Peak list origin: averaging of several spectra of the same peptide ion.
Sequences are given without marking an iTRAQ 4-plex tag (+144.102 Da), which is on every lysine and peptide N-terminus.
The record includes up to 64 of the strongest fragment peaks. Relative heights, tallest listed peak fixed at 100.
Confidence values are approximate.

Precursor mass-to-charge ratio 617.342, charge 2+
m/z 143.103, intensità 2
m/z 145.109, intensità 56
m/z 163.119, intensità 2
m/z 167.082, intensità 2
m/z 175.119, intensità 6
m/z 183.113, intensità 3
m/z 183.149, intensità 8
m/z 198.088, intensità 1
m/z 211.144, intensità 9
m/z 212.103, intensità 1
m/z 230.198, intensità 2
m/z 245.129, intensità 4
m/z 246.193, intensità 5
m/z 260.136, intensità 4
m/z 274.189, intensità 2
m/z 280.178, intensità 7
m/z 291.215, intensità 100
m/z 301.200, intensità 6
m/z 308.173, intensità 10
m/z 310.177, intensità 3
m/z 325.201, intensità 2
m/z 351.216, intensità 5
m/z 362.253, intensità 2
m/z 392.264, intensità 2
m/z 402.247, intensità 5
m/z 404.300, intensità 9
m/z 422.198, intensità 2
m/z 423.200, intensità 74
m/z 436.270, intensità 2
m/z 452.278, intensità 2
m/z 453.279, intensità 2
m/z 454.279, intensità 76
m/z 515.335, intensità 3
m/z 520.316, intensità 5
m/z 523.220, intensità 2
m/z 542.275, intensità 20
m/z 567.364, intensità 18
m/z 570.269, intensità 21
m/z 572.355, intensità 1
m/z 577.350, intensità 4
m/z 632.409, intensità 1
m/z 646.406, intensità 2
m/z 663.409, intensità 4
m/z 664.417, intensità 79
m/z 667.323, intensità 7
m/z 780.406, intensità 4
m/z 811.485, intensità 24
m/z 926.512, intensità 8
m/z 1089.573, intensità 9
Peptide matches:
1. YDFPLYK - firm, 99%
PTMs: only the fixed ones
Chemical formula: C56[13C]6H88N10[15N]2O14
Calculated mass: 1232.6685 Da
Intensity explained: 84%
Identified fragments:
m/z 143.103, intensità 2 none
m/z 145.109, intensità 56 tag ion
m/z 163.119, intensità 2 none
m/z 167.082, intensità 2 none
m/z 175.119, intensità 6 none
m/z 183.113, intensità 3 none
m/z 183.149, intensità 8 internal PL-CO
m/z 198.088, intensità 1 none
m/z 211.144, intensità 9 internal PL
m/z 212.103, intensità 1 none
m/z 230.198, intensità 2 none
m/z 245.129, intensità 4 internal FP
m/z 246.193, intensità 5 none
m/z 260.136, intensità 4 none
m/z 274.189, intensità 2 y1-NH3
m/z 280.178, intensità 7 a1
m/z 291.215, intensità 100 y1
m/z 301.200, intensità 6 none
m/z 308.173, intensità 10 b1
m/z 310.177, intensità 3 none
m/z 325.201, intensità 2 none
m/z 351.216, intensità 5 none
m/z 362.253, intensità 2 none
m/z 392.264, intensità 2 none
m/z 402.247, intensità 5 none
m/z 404.300, intensità 9 none
m/z 422.198, intensità 2 none
m/z 423.200, intensità 74 b2
m/z 436.270, intensità 2 y2-H2O
m/z 452.278, intensità 2 none
m/z 453.279, intensità 2 none
m/z 454.279, intensità 76 y2
m/z 515.335, intensità 3 none
m/z 520.316, intensità 5 none
m/z 523.220, intensità 2 none
m/z 542.275, intensità 20 a3
m/z 567.364, intensità 18 y3
m/z 570.269, intensità 21 b3
m/z 572.355, intensità 1 none
m/z 577.350, intensità 4 none
m/z 632.409, intensità 1 none
m/z 646.406, intensità 2 y4-H2O
m/z 663.409, intensità 4 none
m/z 664.417, intensità 79 y4
m/z 667.323, intensità 7 b4
m/z 780.406, intensità 4 b5
m/z 811.485, intensità 24 y5
m/z 926.512, intensità 8 y6
m/z 1089.573, intensità 9 none

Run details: The sample material stems from Plasmodium falciparum. Precursor fragmentation: HCD.